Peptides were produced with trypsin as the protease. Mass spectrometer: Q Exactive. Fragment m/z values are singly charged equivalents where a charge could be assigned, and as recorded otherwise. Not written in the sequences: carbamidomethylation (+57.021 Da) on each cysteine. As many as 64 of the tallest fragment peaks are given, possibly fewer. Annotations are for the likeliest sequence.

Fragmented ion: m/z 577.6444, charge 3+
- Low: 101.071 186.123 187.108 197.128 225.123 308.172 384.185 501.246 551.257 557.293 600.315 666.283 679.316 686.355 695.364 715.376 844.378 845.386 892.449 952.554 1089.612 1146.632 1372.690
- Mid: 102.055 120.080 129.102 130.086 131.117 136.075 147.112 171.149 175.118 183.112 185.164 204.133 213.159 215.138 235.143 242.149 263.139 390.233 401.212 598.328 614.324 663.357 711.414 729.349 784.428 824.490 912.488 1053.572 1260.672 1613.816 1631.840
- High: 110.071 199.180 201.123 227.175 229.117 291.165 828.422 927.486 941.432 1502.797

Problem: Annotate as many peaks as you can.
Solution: 101.071 [imm(Q)], 102.055 [imm(E)], 110.071 [imm(H)], 129.102 [y1-H2O], 130.086 [y1-NH3], 147.112 [y1], 186.123 [y2-H2O], 187.108 [y2-NH3], 199.180 [internal-IL-CO], 201.123 [a2], 204.133 [y2], 227.175 [internal-IL], 229.117 [b2], 242.149 [internal-QI], 291.165 [y3], 308.172 [internal-AHV], 390.233 [y4], 598.328 [y6], 686.355 [y13-H2O++], 695.364 [y13++], 711.414 [y7], 824.490 [y8], 952.554 [y9], 1089.612 [y10], 1146.632 [y11], 1260.672 [y12], 1372.690 [y13-NH3], 1502.797 [y14], 1631.840 [y15]

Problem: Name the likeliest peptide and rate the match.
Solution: VELENGHQILAHVSGK
Reliability: high